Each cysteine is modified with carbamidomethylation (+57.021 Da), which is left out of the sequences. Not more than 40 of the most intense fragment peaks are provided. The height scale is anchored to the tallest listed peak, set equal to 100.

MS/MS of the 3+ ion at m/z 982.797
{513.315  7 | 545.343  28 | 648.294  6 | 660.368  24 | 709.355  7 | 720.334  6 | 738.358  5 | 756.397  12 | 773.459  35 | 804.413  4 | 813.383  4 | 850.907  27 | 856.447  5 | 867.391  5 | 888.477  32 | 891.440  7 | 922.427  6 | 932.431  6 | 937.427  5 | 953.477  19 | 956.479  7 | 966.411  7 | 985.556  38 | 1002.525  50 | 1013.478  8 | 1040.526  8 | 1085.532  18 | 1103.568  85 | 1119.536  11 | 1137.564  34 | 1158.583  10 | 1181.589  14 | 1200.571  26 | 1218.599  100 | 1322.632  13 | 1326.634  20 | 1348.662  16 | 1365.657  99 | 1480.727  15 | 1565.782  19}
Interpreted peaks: 545.343 -> y_5+; 660.368 -> y_6+; 773.459 -> y_7+; 888.477 -> y_8+; 1002.525 -> y_9+; 1103.568 -> y_10+; 1218.599 -> y_11+; 1365.657 -> y_12+; 1565.782 -> y_14+; 1200.571 -> y_11-H2O+
Putative peptide: GEAGAEFSIKDM(+15.99)ESLFDTNDLDASVIR, high, 90%
Elemental formula: C125H196N32O48S | Calculated monoisotopic mass: 2945.3600 Da | Bonds covered: 9 of 26 | Order taken from the database: G1-E13, S14-L15, A23-R27

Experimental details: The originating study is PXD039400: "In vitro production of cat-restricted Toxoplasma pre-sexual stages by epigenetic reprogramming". Species listed for the study: Homo sapiens and Toxoplasma gondii RH. Conditions of this sample: strain: RH AP2XII-1 mAID / AP2XI-2 mAID; material: infected human foreskin fibroblast cells; genotype: AP2XII-1 and AP2XI-2 conditional double knockdown (auxin-inducible degron); treatment: indole-3-acetic acid (AP2 depletion); time: 48 h; medium: DMEM with 10% fetal bovine serum. Protease used: trypsin. Spectra from Q Exactive HF.